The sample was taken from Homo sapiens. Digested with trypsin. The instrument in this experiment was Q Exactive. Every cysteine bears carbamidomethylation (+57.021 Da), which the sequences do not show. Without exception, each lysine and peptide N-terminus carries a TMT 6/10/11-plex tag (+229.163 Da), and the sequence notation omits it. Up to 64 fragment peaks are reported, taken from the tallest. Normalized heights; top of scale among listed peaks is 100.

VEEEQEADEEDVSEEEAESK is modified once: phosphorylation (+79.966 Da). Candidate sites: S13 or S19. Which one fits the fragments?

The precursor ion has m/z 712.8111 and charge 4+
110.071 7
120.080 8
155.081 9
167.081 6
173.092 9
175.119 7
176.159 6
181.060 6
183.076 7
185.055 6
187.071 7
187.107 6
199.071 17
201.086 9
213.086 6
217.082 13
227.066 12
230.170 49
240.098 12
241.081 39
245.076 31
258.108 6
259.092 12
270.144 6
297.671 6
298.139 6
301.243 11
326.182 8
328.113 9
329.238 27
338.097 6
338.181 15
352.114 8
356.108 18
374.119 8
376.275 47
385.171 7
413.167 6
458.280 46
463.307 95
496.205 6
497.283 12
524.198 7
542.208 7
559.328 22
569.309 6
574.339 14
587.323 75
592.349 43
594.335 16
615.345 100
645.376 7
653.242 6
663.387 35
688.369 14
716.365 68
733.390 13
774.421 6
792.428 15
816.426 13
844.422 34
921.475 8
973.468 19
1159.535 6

The site that agrees with y2 at 463.307, y3 at 592.349 and y4 at 663.387 is S13 and not S19. It is on S13, making the peptide VEEEQEADEEDVS(+79.97)EEEAESK.

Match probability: 99%
Ion assignments:
173.092: EA-CO internal
183.076: EA-H2O internal
187.071: AD internal
199.071: ES-H2O internal
201.086: EA internal
217.082: ES internal
227.066: DE-H2O internal
230.170: whole tag
240.098: EQ-H2O internal
241.081: EE-H2O internal
245.076: DE internal
258.108: EQ internal
259.092: EE internal
301.243: a1
329.238: b1
356.108: DEE-H2O internal
374.119: DEE internal
376.275: y1
458.280: b2
463.307: y2
559.328: a3
569.309: b3-H2O
574.339: y3-H2O
587.323: b3
592.349: y3
645.376: y4-H2O
663.387: y4
688.369: a4
716.365: b4
774.421: y5-H2O
792.428: y5
816.426: a5
844.422: b5
921.475: y6
973.468: b6
1159.535: b8